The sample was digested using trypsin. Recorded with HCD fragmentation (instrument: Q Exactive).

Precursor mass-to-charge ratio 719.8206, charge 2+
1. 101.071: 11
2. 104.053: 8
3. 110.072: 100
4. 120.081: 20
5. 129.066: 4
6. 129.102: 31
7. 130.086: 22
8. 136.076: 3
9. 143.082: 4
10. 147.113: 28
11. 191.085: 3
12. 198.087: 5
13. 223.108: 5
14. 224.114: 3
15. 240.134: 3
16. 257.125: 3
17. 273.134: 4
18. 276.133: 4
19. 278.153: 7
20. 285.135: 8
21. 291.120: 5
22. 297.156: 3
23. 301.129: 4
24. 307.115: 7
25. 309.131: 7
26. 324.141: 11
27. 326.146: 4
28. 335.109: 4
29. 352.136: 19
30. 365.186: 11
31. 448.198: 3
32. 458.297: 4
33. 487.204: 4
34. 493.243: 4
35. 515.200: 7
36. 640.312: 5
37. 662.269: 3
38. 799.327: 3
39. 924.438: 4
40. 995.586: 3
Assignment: (carb)-GNHYFHFQSMK
How sure: 85%
Elemental formula: C65H87N19O17S
Error: +1.3 ppm
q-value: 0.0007
Observed mass: 1437.627 Da
Order taken from the database: G1-H3
Annotation: 101.071: Q immonium, 104.053: M immonium, 110.072: H immonium, 120.081: F immonium, 129.102: y(1)-H2O, 130.086: y(1)-NH3, 136.076: Y immonium, 147.113: y(1), 273.134: int(HY-CO), 276.133: int(FQ), 278.153: y(2), 285.135: int(FH), 301.129: int(HY), 324.141: a(3), 335.109: b(3)-NH3, 352.136: b(3), 365.186: y(3), 448.198: int(HYF), 487.204: a(4), 493.243: y(4), 515.200: b(4), 640.312: y(5), 662.269: b(5), 799.327: b(6), 924.438: y(7)